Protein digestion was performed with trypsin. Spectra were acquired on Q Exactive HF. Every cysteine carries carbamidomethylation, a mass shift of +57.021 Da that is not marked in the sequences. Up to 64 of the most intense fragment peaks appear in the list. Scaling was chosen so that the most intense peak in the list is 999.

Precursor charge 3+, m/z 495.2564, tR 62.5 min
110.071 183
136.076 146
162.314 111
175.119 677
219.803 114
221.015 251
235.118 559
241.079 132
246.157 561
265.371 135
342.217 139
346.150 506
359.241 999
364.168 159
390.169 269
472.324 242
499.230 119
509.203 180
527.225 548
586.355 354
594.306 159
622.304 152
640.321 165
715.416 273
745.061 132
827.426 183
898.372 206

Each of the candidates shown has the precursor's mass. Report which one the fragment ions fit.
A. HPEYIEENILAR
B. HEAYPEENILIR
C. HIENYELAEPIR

Final answer: A, HPEYIEENILAR.

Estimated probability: 99%
Marked peaks: imm(H) at 110.071, imm(Y) at 136.076, y1 at 175.119, b2 at 235.118, y2 at 246.157, y3-NH3 at 342.217, b3-H2O at 346.150, y3 at 359.241, b3 at 364.168, int(PEY) at 390.169, y4 at 472.324, a4 at 499.230, b4 at 527.225, b5-H2O at 622.304, b5 at 640.321, y6 at 715.416, y7-NH3 at 827.426